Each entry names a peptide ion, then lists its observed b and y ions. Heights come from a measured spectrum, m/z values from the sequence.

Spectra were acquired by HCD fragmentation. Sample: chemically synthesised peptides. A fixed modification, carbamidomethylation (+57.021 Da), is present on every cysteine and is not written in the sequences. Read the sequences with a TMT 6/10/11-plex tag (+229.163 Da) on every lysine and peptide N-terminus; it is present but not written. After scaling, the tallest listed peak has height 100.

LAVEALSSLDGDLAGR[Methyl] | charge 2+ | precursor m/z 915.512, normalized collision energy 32
189.135 16 y1
246.156 5 y2
317.193 5 y3
343.254 55 b1
414.291 59 b2
430.277 78 y4
513.360 47 b3
545.304 2 y5
602.326 100 y6
642.402 48 b4
713.440 37 b5
717.353 9 y7
826.524 34 b6
830.437 6 y8
913.556 17 b7
917.469 14 y9
1000.588 5 b8
1004.501 26 y10
1113.672 2 b9
1117.585 15 y11
1188.622 22 y12
1228.699 30 b10
1285.720 1 b11
1317.664 25 y13
1400.747 21 b12
1416.733 18 y14
1487.770 26 y15
1513.831 3 b13
1584.868 3 b14
1641.890 3 b15

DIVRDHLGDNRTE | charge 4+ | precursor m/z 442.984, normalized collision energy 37
148.060 2 y1
249.108 2 y2
322.517 2 b6^3
345.197 22 b1
357.229 10 b4^2
405.209 5 y3
414.742 100 b5^2
458.281 11 b2
483.272 35 b6^2
519.252 31 y4
557.350 4 b3
625.838 1 b9^2
634.279 6 y5
691.301 21 y6
804.385 2 y7
811.434 3 b12^2
828.478 2 b5

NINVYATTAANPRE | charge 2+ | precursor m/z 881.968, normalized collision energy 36
344.213 100 b1
401.214 33 y3
457.297 62 b2
515.257 5 y4
571.340 74 b3
586.294 7 y5
657.331 5 y6
670.409 50 b4
758.379 9 y7
833.472 25 b5
859.427 18 y8
904.509 19 b6
930.464 25 y9
1005.557 6 b7
1093.527 39 y10
1192.596 13 y11
1248.679 6 b10
1306.639 26 y12
1362.721 4 b11
1419.723 9 y13

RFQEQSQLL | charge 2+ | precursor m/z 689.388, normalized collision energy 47
132.102 38 y1
245.186 20 y2
386.271 70 b1
395.724 100 b4^2
459.753 99 b5^2
503.269 54 b6^2
533.340 62 b2
567.299 20 b7^2
661.398 24 b3
790.441 76 b4
918.500 22 b5
1005.531 33 b6
1133.590 6 b7

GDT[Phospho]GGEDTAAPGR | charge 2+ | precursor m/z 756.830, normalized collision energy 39
175.119 39 y1
287.192 9 b1
329.193 39 y3
400.230 17 y4
402.219 39 b2
471.267 14 y5
572.315 100 y6
687.342 11 y7
873.406 12 y9
930.428 41 y10

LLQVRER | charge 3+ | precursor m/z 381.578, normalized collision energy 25
175.119 97 y1
230.635 3 y3^2
280.169 5 y4^2
304.162 20 y2
343.254 81 b1
344.198 3 y5^2
400.741 21 y6^2
420.287 37 b5^2
456.338 67 b2
460.263 3 y3
484.808 100 b6^2
559.331 3 y4
584.397 33 b3
683.465 5 b4
687.390 2 y5
800.474 3 y6

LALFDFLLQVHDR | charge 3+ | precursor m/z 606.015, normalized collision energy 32
175.119 15 y1
214.106 4 y3^2
263.640 3 y4^2
290.146 8 y2
327.670 4 y5^2
343.254 3 b1
384.212 16 y6^2
414.291 10 b2
427.205 27 y3
440.754 5 y7^2
514.288 5 y8^2
526.273 37 y4
527.375 31 b3
571.801 1 y9^2
654.332 59 y5
674.444 10 b4
763.950 1 b11^2
767.416 71 y6
789.471 100 b5
821.464 2 b12^2
880.500 16 y7
936.539 72 b6
1027.568 5 y8
1049.623 33 b7
1142.595 4 y9
1162.707 7 b8
1290.766 2 b9

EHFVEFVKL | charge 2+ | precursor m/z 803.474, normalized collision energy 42
359.213 100 b1
489.360 36 y2
496.272 82 b2
588.428 17 y3
643.340 55 b3
735.497 20 y4
737.927 2 b8^2
742.409 28 b4
864.539 15 y5
871.451 32 b5
963.608 9 y6
1018.520 15 b6
1110.676 5 y7
1117.588 5 b7
1247.735 1 y8

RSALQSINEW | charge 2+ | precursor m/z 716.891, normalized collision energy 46
205.097 38 y1
386.271 29 b1
393.245 100 b5^2
436.761 52 b6^2
473.303 15 b2
493.303 6 b7^2
544.340 39 b3
550.325 10 b8^2
657.424 77 b4
785.483 53 b5
872.515 53 b6
985.599 4 b7
1099.642 7 b8

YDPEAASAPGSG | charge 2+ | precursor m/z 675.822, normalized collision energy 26
163.071 1 y2
220.093 1 y3
317.146 80 y4
388.183 4 y5
393.234 1 b1
508.260 13 b2
734.356 9 b4
805.393 9 b5
876.430 11 b6
963.462 26 b7
1034.499 100 b8

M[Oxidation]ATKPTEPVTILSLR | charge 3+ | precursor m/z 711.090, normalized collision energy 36
175.119 61 y1
288.203 6 y2
301.205 1 y5^2
375.235 7 y3
377.206 10 b1
448.243 4 b2
449.790 3 y8^2
453.778 22 b4^2
488.319 10 y4
549.290 3 b3
552.828 6 b6^2
601.403 8 y5
617.349 35 b7^2
665.876 4 b8^2
702.451 19 y6
715.410 14 b9^2
765.934 22 b10^2
791.990 53 y12^2
801.519 7 y7
822.476 12 b11^2
842.514 24 y13^2
878.033 58 y14^2
879.018 12 b12^2
898.572 100 y8
906.548 7 b4
922.534 4 b13^2
979.076 3 b14^2
1027.615 18 y9
1128.662 10 y10
1225.715 85 y11
1233.691 1 b7
1757.028 4 b12

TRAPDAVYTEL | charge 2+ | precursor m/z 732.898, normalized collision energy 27
132.102 1 y1
261.145 5 y2
362.192 7 y3
385.722 24 b5^2
421.240 4 b6^2
470.774 11 b7^2
487.319 2 b2
525.255 4 y4
552.306 23 b8^2
602.830 37 b9^2
667.351 100 b10^2
695.361 3 y6
770.436 10 b5
841.473 3 b6
907.441 1 y8
940.541 13 b7
1103.605 12 b8
1204.652 6 b9

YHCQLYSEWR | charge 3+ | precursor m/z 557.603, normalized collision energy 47
175.119 39 y1
265.650 19 b2^2
345.665 11 b3^2
361.198 50 y2
393.234 100 b1
409.694 6 b4^2
490.241 3 y3
491.243 1 y7^2
530.292 63 b2
577.273 16 y4
690.323 7 b3
740.336 14 y5
818.382 2 b4
853.420 5 y6
981.479 1 y7

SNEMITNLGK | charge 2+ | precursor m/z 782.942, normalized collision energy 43
317.202 26 b1
376.276 33 y1
431.245 26 b2
433.297 37 y2
546.381 17 y3
560.288 100 b3
660.424 14 y4
691.328 70 b4
761.472 18 y5
804.412 22 b5
905.460 8 b6
1005.596 3 y7
1019.503 12 b7